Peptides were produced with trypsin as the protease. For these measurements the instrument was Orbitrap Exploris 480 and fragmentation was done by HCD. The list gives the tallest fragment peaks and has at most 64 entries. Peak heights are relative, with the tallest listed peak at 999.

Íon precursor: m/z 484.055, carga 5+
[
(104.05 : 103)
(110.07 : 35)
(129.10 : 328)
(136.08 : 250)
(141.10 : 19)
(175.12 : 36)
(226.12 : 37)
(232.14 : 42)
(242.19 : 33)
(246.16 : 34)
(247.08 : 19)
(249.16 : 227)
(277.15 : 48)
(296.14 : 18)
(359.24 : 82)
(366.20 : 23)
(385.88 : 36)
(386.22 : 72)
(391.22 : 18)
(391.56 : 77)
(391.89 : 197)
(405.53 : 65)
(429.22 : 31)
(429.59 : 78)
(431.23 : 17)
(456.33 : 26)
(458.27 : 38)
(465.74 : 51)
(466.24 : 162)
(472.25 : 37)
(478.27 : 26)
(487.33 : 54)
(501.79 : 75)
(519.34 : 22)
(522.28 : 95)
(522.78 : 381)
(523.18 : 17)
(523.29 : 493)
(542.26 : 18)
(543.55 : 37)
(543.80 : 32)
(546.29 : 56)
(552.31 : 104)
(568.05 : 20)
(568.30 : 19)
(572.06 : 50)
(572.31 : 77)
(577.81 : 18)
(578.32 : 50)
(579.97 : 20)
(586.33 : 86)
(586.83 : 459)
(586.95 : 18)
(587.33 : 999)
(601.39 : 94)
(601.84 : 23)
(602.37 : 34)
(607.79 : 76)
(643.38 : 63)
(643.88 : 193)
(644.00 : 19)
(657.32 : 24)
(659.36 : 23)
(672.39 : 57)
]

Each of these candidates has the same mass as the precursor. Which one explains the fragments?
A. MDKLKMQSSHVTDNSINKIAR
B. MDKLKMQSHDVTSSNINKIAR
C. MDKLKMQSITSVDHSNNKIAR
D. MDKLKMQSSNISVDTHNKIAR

Candidate B: MDKLKMQSHDVTSSNINKIAR. In terms of matched b and y ions, the counts are 8 for A, 14 for B, 6 for C and 6 for D.

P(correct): 99%
Assigned peaks: 175.12 -> y1+; 246.16 -> y2+; 359.24 -> y3+; 487.33 -> y4+; 601.39 -> y5+; 458.27 -> y8++; 501.79 -> y9++; 552.31 -> y10++; 601.84 -> y11++; 659.36 -> y12++; 247.08 -> b2+; 607.79 -> b10++; 405.53 -> b10+++; 657.32 -> b11++; 543.80 -> y10-NH3++; 429.22 -> b7-H2O++; 104.05 -> immonium M; 110.07 -> immonium H